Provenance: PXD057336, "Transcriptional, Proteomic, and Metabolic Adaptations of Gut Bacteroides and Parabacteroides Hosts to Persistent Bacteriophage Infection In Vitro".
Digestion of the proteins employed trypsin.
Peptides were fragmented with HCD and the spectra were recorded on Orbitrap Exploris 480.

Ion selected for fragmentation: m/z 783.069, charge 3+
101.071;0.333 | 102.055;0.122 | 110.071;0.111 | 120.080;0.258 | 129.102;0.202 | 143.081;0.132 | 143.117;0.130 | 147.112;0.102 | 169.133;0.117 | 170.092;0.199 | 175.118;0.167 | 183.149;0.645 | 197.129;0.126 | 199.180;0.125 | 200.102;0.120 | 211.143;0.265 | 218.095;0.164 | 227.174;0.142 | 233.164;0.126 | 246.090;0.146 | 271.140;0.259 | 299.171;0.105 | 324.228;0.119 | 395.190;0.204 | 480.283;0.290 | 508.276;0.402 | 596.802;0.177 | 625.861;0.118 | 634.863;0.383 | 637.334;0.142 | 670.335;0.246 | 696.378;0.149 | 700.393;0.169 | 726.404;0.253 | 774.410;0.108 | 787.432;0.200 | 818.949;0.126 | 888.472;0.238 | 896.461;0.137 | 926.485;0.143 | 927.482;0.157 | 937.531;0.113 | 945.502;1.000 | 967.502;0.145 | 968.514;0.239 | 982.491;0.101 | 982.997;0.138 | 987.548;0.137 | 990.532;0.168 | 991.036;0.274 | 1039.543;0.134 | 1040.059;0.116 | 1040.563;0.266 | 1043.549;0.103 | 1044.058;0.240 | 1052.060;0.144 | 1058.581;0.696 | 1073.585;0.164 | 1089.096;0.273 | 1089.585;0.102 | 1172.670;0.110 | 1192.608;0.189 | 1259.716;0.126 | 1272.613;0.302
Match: AAQLLNDLHVPFEMNALSAHR (0.90)
Intensity explained: 18%
Cleavages seen: 6 of 20
From protein: N5-carboxyaminoimidazole ribonucleotide mutase (purE, A0A412Y7R3)
Protein positions: 21-41
Organism: Bacteroides intestinalis
Precursor neutral mass: 2346.185 Da
Residues whose order the peaks leave open: L5-V10, P11-S18, A19-H20
Interpreted peaks: imm(Q) = 101.071, imm(E) = 102.055, imm(H) = 110.071, imm(F) = 120.080, b2 = 143.081, y1 = 175.118, b3 = 271.140, b5-NH3 = 480.283, y6-NH3 = 637.334, y17²⁺ = 982.491, b18²⁺ = 982.997, y11 = 1272.613